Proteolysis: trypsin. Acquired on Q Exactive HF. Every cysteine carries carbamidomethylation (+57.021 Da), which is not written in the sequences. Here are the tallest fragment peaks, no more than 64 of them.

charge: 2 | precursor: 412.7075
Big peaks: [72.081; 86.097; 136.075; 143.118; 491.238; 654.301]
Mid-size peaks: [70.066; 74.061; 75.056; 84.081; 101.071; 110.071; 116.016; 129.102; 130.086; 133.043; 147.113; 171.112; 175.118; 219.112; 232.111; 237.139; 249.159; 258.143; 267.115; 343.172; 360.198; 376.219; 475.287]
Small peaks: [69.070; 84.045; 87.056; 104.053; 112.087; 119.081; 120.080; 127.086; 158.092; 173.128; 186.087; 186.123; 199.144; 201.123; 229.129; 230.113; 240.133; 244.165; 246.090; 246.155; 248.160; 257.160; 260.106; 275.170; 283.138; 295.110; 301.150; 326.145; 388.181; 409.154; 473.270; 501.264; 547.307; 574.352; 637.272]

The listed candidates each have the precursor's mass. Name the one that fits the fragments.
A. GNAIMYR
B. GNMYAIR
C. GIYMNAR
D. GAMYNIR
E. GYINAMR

C - GIYMNAR.

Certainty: almost certain
Peak assignments:
m/z 175.118: y1
m/z 246.155: y2
m/z 360.198: y3
m/z 491.238: y4
m/z 654.301: y5
m/z 171.112: b2
m/z 158.092: y1-17
m/z 229.129: y2-17
m/z 343.172: y3-17
m/z 637.272: y5-17
m/z 143.118: a2
m/z 186.087: internal NA
m/z 246.090: internal MN
m/z 267.115: internal YM-28
m/z 295.110: internal YM
m/z 409.154: internal YMN
m/z 86.097: imm L/I
m/z 87.056: imm N
m/z 104.053: imm M
m/z 112.087: imm R-17
m/z 136.075: imm Y
Another precursor seems to contribute: GKDSICVVTQK, charge 3, m/z 412.22; its peaks: y1 147.113, b2 186.123, y2 275.170, b3 301.150, y3 376.219, b4 388.181, y4 475.287, b5 501.264, y5 574.352